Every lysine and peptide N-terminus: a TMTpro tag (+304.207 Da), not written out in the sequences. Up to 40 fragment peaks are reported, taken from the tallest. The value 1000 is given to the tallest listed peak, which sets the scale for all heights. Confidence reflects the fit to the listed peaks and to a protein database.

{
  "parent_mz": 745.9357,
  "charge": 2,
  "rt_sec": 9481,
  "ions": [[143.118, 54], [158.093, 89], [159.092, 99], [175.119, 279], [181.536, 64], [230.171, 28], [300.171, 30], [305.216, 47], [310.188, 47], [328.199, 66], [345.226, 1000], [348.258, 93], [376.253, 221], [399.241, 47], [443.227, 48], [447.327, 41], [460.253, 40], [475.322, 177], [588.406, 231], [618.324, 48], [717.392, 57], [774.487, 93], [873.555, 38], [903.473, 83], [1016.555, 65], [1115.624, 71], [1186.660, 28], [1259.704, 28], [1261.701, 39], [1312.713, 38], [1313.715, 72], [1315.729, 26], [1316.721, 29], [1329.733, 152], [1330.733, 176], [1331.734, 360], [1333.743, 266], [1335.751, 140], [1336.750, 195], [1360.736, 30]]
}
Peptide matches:
- AVLWVSADGLR (0.99)
Mods: only the fixed ones
Elemental formula: C62[13C]7H112N16[15N]2O18
Mass error: -0.6 ppm
Explained intensity: 63%
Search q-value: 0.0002
From protein: Protein numb homolog (Numb, Q9QZS3)
Residues: 86-96
Measured neutral mass: 1489.857 Da
Annotation: 345.226 y3, 175.119 y1, 588.406 b3, 376.253 b1, 475.322 b2, 159.092 W immonium, 774.487 b4, 348.258 a1, 158.093 y1-NH3, 903.473 y8, 1115.624 y10, 328.199 y3-NH3, 1016.555 y9, 717.392 y7, 618.324 y6, 443.227 y4-NH3, 399.241 internal-VLW, 305.216 cleaved tag, 447.327 a2, 460.253 y4, 873.555 b5, 300.171 internal-LW

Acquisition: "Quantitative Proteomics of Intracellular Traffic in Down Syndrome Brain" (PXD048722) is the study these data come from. This sample is of Mus musculus origin. Sample details: strain: Ts65Dn x B6C3F1 offspring; material: cerebral cortex synaptic fraction; extract: Triton-insoluble synaptic fraction. Digestion protease: trypsin. Analysis was carried out on Orbitrap Fusion.